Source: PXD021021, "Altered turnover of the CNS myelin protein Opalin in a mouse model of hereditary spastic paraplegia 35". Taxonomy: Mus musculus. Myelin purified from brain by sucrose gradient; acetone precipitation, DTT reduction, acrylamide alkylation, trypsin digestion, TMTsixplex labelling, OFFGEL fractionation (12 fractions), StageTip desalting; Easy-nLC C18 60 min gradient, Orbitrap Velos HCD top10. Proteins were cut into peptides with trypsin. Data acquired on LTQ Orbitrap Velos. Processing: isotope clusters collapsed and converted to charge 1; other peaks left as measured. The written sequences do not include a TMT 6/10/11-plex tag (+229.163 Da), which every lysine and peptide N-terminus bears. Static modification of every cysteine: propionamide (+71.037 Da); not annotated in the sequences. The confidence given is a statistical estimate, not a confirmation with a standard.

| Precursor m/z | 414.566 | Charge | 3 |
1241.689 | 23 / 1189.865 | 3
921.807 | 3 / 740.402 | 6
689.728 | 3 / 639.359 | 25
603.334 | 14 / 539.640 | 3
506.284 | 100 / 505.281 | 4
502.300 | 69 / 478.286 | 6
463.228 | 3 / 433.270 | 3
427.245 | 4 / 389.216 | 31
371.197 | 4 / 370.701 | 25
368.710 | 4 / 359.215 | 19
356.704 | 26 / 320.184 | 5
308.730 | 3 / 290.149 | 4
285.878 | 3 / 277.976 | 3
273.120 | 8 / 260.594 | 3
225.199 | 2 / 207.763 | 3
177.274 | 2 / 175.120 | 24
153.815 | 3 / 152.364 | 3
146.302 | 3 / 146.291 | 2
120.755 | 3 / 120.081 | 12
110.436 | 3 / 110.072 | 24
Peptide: EFPHLVDR (0.99)
Explained intensity: 82%; Bond coverage: 7 of 7; Protein match: Dedicator of cytokinesis protein 1 (Dock1, Q8BUR4); Protein positions: 398-405; Taxon: Mus musculus; Measured neutral mass: 1240.676 Da; Residues whose order the peaks leave open: none
Labelled peaks: 110.072 imm(H); 120.081 imm(F); 175.120 y(1); 273.120 y(2)-NH3; 290.149 y(2); 320.184 y(5)(2+); 359.215 b(1); 368.710 y(6)(2+); 370.701 b(4)(2+); 389.216 y(3); 427.245 b(5)(2+); 478.286 a(2); 502.300 y(4); 506.284 b(2); 603.334 b(3); 639.359 y(5); 740.402 b(4); 1241.689 prec